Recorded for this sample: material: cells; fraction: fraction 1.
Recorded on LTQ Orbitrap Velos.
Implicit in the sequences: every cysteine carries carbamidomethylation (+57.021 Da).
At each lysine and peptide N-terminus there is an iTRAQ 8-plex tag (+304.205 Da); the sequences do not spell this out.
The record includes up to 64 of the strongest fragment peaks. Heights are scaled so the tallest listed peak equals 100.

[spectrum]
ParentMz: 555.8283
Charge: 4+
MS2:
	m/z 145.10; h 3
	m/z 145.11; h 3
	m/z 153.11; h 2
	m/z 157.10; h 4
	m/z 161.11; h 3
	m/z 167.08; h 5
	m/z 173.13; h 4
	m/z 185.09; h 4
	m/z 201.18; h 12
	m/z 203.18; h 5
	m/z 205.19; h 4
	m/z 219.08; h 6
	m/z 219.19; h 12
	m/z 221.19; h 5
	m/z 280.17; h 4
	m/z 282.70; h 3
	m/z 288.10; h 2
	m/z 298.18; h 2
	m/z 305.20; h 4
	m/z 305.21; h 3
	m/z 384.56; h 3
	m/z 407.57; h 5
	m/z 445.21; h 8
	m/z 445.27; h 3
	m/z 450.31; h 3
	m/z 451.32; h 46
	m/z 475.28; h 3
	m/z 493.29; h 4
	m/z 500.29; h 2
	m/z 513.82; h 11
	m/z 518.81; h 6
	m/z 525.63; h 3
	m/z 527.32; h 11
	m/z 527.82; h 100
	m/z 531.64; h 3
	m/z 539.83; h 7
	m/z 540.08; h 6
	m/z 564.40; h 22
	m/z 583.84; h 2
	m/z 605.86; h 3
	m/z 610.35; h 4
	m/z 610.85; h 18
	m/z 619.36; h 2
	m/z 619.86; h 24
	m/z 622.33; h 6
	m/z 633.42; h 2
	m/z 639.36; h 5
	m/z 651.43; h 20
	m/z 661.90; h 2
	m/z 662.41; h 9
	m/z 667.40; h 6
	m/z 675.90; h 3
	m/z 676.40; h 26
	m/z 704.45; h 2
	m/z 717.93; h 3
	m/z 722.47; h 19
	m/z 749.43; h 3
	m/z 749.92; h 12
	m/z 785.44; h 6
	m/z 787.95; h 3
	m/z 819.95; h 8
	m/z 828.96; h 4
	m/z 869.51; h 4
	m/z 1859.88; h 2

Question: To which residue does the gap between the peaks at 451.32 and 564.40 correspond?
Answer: A gap of 113.08 fits leucine or isoleucine (L/I), residue mass 113.08.

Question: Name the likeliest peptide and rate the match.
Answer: STEKPSLM[Oxidation]ASLK, near certain

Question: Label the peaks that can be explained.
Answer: 451.32 y1; 564.40 y2; 282.70 y2²⁺; 651.43 y3; 722.47 y4; 869.51 y5; 583.84 y8²⁺; 610.35 y11³⁺; 493.29 b2; 622.33 b3; 527.82 b4²⁺; 619.86 b6²⁺; 676.40 b7²⁺; 749.92 b8²⁺; 785.44 b9²⁺; 828.96 b10²⁺; 633.42 y3-H2O; 704.45 y4-H2O; 475.28 b2-H2O; 518.81 b4-H2O²⁺; 610.85 b6-H2O²⁺; 667.40 b7-H2O²⁺; 819.95 b10-H2O²⁺; 539.83 prec-CH4SO⁴⁺; 157.10 internal PS-CO; 167.08 internal PS-H2O; 185.09 internal PS; 219.08 internal M[Oxidation]A; 280.17 internal PSL-H2O; 298.18 internal PSL; 445.21 internal PSLM[Oxidation]; 305.21 tag ion; 540.08 prec-CH4SO⁴⁺ isotope

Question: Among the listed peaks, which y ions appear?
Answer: y1, y2, y3, y4, y5, y8 and y11.